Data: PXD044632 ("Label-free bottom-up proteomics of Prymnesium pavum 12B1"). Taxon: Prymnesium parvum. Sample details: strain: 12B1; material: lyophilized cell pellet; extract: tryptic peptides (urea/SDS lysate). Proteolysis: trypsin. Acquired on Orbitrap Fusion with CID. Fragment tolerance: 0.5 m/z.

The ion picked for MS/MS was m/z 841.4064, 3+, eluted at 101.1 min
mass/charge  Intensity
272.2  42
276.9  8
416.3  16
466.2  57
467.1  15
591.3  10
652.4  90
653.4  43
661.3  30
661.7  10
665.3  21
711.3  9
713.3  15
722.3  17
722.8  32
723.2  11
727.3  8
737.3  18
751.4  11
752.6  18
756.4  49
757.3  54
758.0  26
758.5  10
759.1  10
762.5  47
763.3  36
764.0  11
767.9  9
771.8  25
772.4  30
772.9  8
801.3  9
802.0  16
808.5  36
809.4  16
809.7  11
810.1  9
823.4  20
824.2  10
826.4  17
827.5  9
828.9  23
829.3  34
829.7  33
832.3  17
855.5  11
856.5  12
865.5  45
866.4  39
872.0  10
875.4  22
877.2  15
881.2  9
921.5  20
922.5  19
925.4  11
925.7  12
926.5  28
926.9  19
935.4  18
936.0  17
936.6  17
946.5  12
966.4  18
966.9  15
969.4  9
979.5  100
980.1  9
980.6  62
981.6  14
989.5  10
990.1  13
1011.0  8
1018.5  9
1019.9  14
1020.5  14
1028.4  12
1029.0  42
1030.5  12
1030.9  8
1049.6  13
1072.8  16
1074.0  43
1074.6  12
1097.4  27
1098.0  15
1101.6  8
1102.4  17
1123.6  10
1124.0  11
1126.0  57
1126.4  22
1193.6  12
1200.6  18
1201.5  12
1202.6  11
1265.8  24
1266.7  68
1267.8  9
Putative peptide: YLVSQGC(+57.02)IKPLC(+57.02)DLLTC(+57.02)NDPR
Confidence in the match: 99%
Other contenders: -
Modified residues: carbamidomethylation on C7, carbamidomethylation on C12 and carbamidomethylation on C17
Chemical formula: C107H176N30O34S3
Matched intensity: 18%
Bond coverage: 12 of 20
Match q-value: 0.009
Protein: Importin subunit alpha (AB1Y20_021029, A0AB34JKX6)
Residues: 409-429
Species: Prymnesium parvum
Assigned peaks: 1126.0 b19++ | 762.5 y6 | 1074.0 y18++ | 272.2 y2 | 808.5 b7 | 661.3 y5 | 875.4 y7 | 921.5 b8 | 737.3 y12++ | 809.4 b7 iso1 | 1049.6 b9 | 1030.5 y17++ | 591.3 b5 | 1123.6 y19++ | 767.9 b13++ | 881.2 b15++